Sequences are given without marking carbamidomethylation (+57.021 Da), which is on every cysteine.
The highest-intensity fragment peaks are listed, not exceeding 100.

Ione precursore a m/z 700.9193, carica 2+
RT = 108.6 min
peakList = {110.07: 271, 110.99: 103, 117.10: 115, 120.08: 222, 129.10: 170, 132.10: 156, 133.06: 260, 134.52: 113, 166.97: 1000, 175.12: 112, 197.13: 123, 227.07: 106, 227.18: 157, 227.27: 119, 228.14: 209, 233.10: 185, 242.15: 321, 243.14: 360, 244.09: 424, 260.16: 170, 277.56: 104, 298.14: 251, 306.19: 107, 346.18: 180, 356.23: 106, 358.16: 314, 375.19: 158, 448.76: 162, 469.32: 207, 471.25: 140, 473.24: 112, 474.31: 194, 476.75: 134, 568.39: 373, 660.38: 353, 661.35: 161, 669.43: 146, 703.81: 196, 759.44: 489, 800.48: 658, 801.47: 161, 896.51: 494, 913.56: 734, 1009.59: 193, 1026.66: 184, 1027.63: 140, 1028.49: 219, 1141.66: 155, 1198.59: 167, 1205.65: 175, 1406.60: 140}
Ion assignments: 132.10 y(1) +L | 260.16 y(2) +Q | 375.19 y(3) +D | 356.23 b(3) +KNL | 469.32 b(4) +L | 568.39 b(5) +V | 669.43 b(6) +T | 800.48 b(7) +M | 913.56 b(8) +L | 1026.66 b(9) +I | 1141.66 b(10) +D | 242.15 y(2)-H2O | 243.14 y(2)-NH3 | 358.16 y(3)-NH3 | 471.25 y(4)-NH3 | 346.18 int(TML)
Proposed sequence: KNLLVTMLIDQL, almost certain
PTMs: none | Molecular formula: C63H113N15O18S | Monoisotopic mass: 1399.8109 Da | Explained intensity: 36% | Bond coverage: 9 of 11 | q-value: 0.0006 | From protein: Acetyl-CoA carboxylase 1 (ACACA, Q13085) | Residues: 1037-1048 | Protein's organism: Homo sapiens | Cleavage: one end was not made by the enzyme | Order not shown by the fragments: K1-L3

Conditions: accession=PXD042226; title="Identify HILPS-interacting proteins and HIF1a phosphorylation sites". Organism of origin: Homo sapiens. Sample conditions: material: RNA pull-down eluate; treatment: bait: biotinylated antisense HILPS RNA (control). Proteolysis was carried out with trypsin. Fragmentation was carried out by HCD, with Q Exactive as the instrument.